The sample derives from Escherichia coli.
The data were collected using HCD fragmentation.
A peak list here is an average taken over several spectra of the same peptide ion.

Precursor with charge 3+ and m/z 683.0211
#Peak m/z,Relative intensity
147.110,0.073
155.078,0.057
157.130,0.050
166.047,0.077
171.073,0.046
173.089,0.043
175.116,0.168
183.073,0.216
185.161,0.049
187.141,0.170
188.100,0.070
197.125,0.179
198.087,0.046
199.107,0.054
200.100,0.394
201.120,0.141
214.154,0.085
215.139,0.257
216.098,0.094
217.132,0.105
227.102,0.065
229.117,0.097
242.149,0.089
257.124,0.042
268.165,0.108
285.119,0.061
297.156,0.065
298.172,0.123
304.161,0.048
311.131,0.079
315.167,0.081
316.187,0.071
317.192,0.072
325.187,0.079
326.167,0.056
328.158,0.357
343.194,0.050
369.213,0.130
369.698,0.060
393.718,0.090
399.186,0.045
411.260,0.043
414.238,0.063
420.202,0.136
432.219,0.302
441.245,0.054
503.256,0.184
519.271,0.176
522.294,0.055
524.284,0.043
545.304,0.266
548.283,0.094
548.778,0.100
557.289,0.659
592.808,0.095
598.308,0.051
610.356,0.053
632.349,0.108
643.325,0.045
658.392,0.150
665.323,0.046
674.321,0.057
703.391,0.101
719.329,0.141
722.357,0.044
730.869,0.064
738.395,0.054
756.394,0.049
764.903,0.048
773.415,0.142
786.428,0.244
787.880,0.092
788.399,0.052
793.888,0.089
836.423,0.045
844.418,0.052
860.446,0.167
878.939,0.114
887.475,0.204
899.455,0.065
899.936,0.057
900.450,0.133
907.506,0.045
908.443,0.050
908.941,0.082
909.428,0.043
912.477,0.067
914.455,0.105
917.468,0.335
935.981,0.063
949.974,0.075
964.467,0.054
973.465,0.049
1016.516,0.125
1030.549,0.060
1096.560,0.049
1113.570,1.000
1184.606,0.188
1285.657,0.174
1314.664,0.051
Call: NTVVIMT[+57.0215]SNLGSDLIQER - 99%
Modifications: carbamidomethylation on T7
Monoisotopic mass: 2046.0416 Da
Matched intensity: 17%
Backbone bonds with an ion: 11 of 17
Protein: Chaperone protein ClpB (clpB, P63284)
Protein positions: 711-728
Protein's organism: Escherichia coli
Order not shown by the fragments: N1-T2, I5-N9, E17-R18
Fragment ions: y2 = 304.161, y3 = 432.219, y4 = 545.304, y5 = 658.392, y6 = 773.415, y7 = 860.446, y8 = 917.468, y9 = 1030.549, b2 = 216.098, b3 = 315.167, b4 = 414.238, y6-NH3 = 756.394, y8-H2O = 899.455, b2-H2O = 198.087, b3-H2O = 297.156